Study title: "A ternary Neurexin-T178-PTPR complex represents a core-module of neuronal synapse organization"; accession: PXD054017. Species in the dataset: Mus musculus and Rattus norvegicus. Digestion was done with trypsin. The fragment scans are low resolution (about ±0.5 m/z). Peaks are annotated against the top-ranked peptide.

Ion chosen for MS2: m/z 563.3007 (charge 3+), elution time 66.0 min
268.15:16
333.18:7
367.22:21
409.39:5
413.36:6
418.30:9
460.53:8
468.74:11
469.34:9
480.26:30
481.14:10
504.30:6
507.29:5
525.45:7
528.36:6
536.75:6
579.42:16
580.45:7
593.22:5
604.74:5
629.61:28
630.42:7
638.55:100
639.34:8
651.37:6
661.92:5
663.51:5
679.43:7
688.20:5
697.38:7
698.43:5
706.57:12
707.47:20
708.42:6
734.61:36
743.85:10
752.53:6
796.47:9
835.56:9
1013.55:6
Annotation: 333.18 is y3 | 480.26 is y4 | 579.42 is y5 | 707.47 is y6 | 835.56 is y7 | 468.74 is y8 2+ | 525.45 is y9 2+ | 638.55 is y11 2+ | 688.20 is y12 2+ | 413.36 is b4 | 752.53 is b7 | 409.39 is y7-H2O 2+ | 629.61 is y11-H2O 2+ | 418.30 is y7 2+ or b8-H2O 2+ | 481.14 is y4 isotope | 580.45 is y5 isotope | 708.42 is y6 isotope
Peptide: (fo)-ALTVPELTQQVFDAK - leaning; ALT(fo)VPELTQQVFDAK - doubtful
These differ only in where the modification sits.
Neutral mass: 1686.880 Da